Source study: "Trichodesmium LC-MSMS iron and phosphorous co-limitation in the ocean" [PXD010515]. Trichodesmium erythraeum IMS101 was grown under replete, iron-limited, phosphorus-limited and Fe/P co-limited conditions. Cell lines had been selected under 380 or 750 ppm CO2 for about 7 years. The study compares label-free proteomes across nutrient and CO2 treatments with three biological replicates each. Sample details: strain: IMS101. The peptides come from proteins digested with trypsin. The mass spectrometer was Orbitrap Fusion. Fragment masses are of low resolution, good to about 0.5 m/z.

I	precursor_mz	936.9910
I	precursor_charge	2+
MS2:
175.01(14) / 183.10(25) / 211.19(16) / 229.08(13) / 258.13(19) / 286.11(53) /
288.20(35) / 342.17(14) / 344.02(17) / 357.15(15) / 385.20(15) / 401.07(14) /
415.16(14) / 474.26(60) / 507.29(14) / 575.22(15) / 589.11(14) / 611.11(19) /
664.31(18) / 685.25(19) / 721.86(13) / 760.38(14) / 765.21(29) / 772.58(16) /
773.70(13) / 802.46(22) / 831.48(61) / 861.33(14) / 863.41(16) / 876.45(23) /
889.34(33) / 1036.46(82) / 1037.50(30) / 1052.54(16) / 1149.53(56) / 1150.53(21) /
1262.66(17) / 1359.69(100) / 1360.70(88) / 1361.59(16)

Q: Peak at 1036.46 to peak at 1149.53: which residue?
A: For a gap of 113.07, the match is leucine or isoleucine (L/I), with residue mass 113.08.

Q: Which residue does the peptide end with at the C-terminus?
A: R = arginine.

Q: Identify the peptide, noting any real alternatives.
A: DGIVEPIIFSVNDGELR
Confidence: almost certain, 99%
Alternatives: nothing close

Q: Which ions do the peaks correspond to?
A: 175.01 y1; 258.13 a3; 286.11 b3; 288.20 y2; 357.15 a4; 385.20 b4; 474.26 y4; 575.22 y10++; 589.11 y5; 685.25 y6-H2O; 802.46 y7; 889.34 y8; 1036.46 y9; 1037.50 y9 M+1; 1149.53 y10; 1150.53 y10 M+1; 1262.66 y11; 1359.69 y12; 1360.70 y12 M+1